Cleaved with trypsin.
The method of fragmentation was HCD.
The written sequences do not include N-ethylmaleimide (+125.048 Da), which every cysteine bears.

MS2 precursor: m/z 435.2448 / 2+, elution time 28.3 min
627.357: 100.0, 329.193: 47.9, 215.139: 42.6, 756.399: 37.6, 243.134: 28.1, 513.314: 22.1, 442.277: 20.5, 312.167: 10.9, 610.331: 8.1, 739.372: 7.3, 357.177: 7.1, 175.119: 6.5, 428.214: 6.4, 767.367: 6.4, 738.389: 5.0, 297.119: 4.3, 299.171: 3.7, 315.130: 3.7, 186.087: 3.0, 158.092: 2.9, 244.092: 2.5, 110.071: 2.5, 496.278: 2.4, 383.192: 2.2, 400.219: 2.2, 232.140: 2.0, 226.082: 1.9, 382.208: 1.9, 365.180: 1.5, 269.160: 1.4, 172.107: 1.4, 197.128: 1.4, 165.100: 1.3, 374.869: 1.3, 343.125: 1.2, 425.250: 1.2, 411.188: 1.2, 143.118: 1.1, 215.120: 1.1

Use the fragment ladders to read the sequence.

From precursor m/z 435.2448 and charge 2+, the neutral mass comes to 868.475 Da.

y-ion series, C-terminus onward, starting at 19.018 (water plus a proton):
y1 175.119: +156.101 = R
y2 232.140: +57.021 = G
y3 329.193: +97.053 = P
y4 442.277: +113.084 = L/I
y5 513.314: +71.037 = A
y6 627.357: +114.043 = N
y7 756.399: +129.042 = E
Beyond the last y ion, up to the whole peptide (MH+): 113.08 = L/I

We read the b series from the N-terminus, starting from a proton (1.007):
b2 243.134: +242.127 = a gap, perhaps E + L/I, or K + N
b3 357.177: +114.043 = N
b4 428.214: +71.037 = A

Peptide: IENALPGR | calculated mass: 868.477 Da. The masses do not tell L from I, so that choice is not read from the ladders.

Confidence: very strong, 99%
Peak identities:
175.119	y1+
232.140	y2+
329.193	y3+
442.277	y4+
513.314	y5+
627.357	y6+
756.399	y7+
243.134	b2+
357.177	b3+
428.214	b4+
158.092	y1-NH3+
312.167	y3-NH3+
425.250	y4-NH3+
610.331	y6-NH3+
738.389	y7-H2O+
739.372	y7-NH3+
411.188	b4-NH3+
215.139	a2+
400.219	a4+
186.087	int. NA
226.082	int. EN-H2O
244.092	int. EN
297.119	int. ENA-H2O
299.171	int. NAL
315.130	int. ENA